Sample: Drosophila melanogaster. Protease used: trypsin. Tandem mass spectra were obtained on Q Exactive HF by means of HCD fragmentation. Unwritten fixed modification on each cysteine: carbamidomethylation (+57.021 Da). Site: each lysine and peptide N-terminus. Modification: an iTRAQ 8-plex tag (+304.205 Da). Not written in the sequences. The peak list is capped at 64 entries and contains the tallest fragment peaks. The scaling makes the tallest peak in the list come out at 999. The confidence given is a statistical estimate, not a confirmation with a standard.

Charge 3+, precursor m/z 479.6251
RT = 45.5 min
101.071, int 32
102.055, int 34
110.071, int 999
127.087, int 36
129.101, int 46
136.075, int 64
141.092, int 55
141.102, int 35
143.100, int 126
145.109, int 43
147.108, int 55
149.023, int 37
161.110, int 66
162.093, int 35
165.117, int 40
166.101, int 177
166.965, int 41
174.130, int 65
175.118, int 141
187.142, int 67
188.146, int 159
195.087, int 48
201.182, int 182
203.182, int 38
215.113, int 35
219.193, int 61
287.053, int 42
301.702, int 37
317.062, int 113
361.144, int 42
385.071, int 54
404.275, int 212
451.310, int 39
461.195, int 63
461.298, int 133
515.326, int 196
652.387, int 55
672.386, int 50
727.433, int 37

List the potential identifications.
VGPNLHGLIGR - 0.99

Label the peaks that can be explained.
* 110.07 = imm. H
* 175.12 = y1
* 195.09 = int(HG)
* 215.11 = y2-17
* 404.28 = b1
* 461.30 = b2
* 515.33 = y5
* 652.39 = y6
* 672.39 = b4